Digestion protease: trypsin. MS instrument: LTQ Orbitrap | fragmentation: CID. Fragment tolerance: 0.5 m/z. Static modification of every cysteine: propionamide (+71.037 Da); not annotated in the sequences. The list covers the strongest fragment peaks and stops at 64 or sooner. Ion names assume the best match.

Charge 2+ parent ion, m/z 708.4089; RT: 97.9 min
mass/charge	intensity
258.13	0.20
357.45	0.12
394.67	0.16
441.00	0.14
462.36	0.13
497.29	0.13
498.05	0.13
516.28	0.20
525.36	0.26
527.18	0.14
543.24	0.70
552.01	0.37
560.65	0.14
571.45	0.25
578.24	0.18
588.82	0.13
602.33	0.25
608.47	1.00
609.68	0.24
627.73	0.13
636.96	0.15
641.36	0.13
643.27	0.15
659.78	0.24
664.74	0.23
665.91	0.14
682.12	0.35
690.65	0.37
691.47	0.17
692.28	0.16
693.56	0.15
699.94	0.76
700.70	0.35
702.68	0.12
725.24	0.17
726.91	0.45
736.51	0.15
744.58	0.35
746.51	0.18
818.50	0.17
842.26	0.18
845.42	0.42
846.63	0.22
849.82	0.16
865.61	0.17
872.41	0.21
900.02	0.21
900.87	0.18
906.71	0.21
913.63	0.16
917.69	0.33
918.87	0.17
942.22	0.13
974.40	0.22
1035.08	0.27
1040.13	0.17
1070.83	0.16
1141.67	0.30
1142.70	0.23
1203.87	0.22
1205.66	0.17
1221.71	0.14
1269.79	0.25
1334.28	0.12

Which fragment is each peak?
- 516.28: y4
- 744.58: y6
- 845.42: y7
- 974.40: y8
- 552.01: y9^2+
- 608.47: y10^2+
- 571.45: b5
- 1141.67: b10
- 1269.79: b11
- 258.13: y2-17
- 1142.70: b10 iso1

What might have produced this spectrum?
SLLQETLDKIQK
P(correct): 0.99

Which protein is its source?
Nicotinate-nucleotide--dimethylbenzimidazole phosphoribosyltransferase (cobT, A0A4P9CBV6), residues 2 to 13.

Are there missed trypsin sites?
1 missed: after K9.

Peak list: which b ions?
b5, b10 and b11.